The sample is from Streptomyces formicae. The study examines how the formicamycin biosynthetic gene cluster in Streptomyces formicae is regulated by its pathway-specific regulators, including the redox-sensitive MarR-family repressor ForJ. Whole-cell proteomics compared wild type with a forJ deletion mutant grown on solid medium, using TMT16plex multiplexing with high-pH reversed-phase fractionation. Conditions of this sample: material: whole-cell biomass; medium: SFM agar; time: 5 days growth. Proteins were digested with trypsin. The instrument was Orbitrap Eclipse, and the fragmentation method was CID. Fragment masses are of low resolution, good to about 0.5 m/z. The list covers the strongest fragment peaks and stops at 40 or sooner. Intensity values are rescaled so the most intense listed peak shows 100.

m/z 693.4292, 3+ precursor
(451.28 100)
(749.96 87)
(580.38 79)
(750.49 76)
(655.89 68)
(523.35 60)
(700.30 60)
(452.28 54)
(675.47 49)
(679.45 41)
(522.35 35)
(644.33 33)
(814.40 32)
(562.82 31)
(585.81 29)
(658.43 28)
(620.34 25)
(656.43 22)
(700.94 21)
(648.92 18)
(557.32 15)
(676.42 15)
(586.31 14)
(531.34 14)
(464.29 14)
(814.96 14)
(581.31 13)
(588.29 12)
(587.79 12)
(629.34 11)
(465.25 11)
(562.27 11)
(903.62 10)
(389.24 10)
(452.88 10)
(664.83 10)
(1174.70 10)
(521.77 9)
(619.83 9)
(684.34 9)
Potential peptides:
- (tmtpro)-LADLIVLAGSAAVEK(tmtpro), probability 0.90
PTMs: a TMTpro tag on the N-terminus and a TMTpro tag on K15; Elemental formula: C82[13C]14H166N18[15N]4O27; Theoretical neutral mass: 2077.2644 Da; Matched intensity: 55%; Bonds covered: 8 of 14; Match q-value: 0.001; Protein match: Catalase-peroxidase (katG, A0A291Q0V3); Location: 538-552; Taxon: Streptomyces formicae; Measured neutral mass: 2077.266 Da; Specificity: one end was not made by the enzyme
Labelled peaks:
451.28 → y1
580.38 → y2
679.45 → y3
750.49 → y4
521.77 → b7²⁺
557.32 → b8²⁺
585.81 → b9²⁺
629.34 → b10²⁺
664.83 → b11²⁺
700.30 → b12²⁺
749.96 → b13²⁺
814.40 → b14²⁺
620.34 → b10-H2O²⁺
655.89 → b11-H2O²⁺
581.31 → y2 M+1